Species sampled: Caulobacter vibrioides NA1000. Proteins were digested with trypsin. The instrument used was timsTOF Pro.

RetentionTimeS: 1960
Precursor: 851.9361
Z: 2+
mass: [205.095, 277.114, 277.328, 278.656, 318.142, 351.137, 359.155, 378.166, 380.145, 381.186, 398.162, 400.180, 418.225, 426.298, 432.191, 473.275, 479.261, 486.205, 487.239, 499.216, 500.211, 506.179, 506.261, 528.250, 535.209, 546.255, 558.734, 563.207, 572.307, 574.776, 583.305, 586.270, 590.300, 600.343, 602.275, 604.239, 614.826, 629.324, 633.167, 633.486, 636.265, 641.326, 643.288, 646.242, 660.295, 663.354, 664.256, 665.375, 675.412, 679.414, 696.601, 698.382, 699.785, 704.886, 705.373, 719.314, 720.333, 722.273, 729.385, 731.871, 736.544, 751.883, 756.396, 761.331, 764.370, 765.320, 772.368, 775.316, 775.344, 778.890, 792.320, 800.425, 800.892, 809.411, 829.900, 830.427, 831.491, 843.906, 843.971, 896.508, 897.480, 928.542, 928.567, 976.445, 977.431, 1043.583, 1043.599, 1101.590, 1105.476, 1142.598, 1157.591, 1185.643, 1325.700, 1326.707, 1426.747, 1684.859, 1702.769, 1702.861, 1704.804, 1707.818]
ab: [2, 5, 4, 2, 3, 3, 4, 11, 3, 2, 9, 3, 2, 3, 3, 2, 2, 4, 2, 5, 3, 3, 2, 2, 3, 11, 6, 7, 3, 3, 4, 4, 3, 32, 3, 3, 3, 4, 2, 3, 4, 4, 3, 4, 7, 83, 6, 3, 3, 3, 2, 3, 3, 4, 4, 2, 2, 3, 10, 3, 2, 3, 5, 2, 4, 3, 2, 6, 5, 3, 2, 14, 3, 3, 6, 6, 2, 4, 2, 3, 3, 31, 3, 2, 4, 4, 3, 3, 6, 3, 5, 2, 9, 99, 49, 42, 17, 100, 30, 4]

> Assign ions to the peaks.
{"277.11": "b2", "378.17": "b3", "398.16": "int PAGGD", "528.25": "b5-H2O", "546.26": "b5", "614.83": "y13 2+", "660.30": "b7", "663.35": "y14 2+", "675.41": "y6", "704.89": "y15-H2O 2+", "705.37": "y15-NH3 2+", "775.32": "b8", "831.49": "y8", "928.54": "y9", "1043.58": "y10", "1325.70": "y14", "1426.75": "y15", "1702.86": "p"}

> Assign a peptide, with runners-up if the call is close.
FQ[+0.9840]TPAGGDPGVTLTNVK (firm)

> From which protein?
Protein-export membrane protein SecF (secF, A0A0H3C9F6), residues 101 to 117.